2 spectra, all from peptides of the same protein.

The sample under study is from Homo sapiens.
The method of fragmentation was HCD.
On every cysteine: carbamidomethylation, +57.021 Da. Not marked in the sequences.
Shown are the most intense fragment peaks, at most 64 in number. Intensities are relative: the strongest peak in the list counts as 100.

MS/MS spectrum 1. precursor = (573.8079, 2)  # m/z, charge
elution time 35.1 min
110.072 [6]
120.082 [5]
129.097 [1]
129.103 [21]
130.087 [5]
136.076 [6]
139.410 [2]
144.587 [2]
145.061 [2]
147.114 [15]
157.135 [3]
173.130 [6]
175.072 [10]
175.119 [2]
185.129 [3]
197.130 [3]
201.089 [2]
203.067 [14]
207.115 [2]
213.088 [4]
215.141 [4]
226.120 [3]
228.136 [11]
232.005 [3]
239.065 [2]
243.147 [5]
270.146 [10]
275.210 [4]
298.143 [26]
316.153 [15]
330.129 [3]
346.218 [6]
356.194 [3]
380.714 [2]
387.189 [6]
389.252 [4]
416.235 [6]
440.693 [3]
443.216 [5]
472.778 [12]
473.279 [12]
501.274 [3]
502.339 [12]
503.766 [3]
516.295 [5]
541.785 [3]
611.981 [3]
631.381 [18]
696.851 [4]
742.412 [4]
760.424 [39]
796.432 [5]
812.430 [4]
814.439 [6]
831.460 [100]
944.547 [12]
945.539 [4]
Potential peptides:
  DSIAEELNKK (confident, 99%)
Fragment annotation:
129.103  y1-H2O
130.087  y1-NH3
147.114  y1
157.135  internal IA-CO
175.072  a2
185.129  internal IA
201.089  internal AE
203.067  b2
228.136  internal LN
243.147  internal NK
275.210  y2
298.143  b3-H2O
316.153  b3
330.129  internal AEE
380.714  y6²⁺
387.189  b4
389.252  y3
416.235  y7²⁺
443.216  internal IAEE
472.778  y8²⁺
473.279  y8²⁺ isotope
502.339  y4
516.295  y9²⁺
631.381  y5
742.412  y6-H2O
760.424  y6
814.439  y7-NH3
831.460  y7
944.547  y8

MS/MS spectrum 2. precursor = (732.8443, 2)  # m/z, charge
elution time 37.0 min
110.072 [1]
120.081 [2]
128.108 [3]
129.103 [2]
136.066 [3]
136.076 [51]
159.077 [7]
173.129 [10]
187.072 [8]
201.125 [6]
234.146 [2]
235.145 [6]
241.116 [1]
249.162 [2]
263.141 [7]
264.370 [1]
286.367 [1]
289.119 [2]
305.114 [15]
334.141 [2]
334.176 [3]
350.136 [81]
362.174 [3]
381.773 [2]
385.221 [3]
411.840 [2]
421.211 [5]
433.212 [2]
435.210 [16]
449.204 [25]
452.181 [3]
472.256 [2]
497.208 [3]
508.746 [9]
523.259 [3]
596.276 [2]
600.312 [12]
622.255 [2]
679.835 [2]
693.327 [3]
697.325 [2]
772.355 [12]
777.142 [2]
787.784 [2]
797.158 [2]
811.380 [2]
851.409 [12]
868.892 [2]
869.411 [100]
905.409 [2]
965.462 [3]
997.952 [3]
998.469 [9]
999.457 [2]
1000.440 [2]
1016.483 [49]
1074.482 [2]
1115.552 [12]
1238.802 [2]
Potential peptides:
  DAYVFPGDGASHTK (confident, 99%)
Fragment annotation:
110.072  H immonium
120.081  F immonium
129.103  y1-H2O
136.076  Y immonium
159.077  a2
187.072  b2
235.145  internal YV-CO
263.141  internal YV
334.176  internal AYV
350.136  b3
385.221  y3
421.211  a4
435.210  y9²⁺
449.204  b4
472.256  y4
508.746  y10²⁺
596.276  b5
600.312  y6
693.327  b6
697.325  y7-H2O
772.355  y8
851.409  y9-H2O
869.411  y9
998.469  y10-H2O
999.457  y10-NH3
1016.483  y10
1115.552  y11

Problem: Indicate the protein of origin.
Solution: DNA-directed RNA polymerase III subunit RPC8 (POLR3H, Q9Y535).

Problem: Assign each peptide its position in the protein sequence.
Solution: DSIAEELNKK (24-33), DAYVFPGDGASHTK (56-69).

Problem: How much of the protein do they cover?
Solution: They cover 12% of the protein, 24 of its 204 residues.